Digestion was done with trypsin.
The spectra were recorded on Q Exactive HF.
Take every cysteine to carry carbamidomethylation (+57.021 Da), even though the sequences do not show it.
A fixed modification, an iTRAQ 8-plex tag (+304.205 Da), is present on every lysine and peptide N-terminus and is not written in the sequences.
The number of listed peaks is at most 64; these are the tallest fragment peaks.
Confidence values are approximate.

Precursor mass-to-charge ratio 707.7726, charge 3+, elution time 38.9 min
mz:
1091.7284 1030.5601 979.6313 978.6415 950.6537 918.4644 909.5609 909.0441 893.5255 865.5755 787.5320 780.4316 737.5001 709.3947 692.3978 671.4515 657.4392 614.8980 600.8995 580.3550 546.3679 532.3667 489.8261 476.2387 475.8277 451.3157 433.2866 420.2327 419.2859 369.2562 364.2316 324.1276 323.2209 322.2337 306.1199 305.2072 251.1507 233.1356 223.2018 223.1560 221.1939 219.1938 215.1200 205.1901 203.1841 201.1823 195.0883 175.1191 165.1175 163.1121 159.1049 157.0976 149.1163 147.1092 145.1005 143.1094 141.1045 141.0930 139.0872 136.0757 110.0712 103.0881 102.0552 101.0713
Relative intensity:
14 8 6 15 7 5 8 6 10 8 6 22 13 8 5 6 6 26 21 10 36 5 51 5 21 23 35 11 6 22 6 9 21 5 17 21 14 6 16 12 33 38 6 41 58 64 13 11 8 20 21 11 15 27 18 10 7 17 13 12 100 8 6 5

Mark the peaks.
y1 +K	451.32
y2 +E	580.36
y3 +E	709.39
y4 +A	780.43
y5 +L	893.53
y6 +H	1030.56
b1 +K	737.50
b1(2+)	369.26
b2(2+) +Q	433.29
b3 +L	978.64
b3(2+)	489.83
b4 +L	1091.73
b4(2+)	546.37
b5(2+) +H	614.90
a3	950.65
int. LLH	364.23
imm Q	101.07
imm E	102.06
imm H	110.07
tag ion	305.21

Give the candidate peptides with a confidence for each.
KQLLHLAEEK (very high)

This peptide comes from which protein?
Vigilin (HDLBP, A0A452FND3), residues 714 to 723 (not unique: other genes encoding it, 5).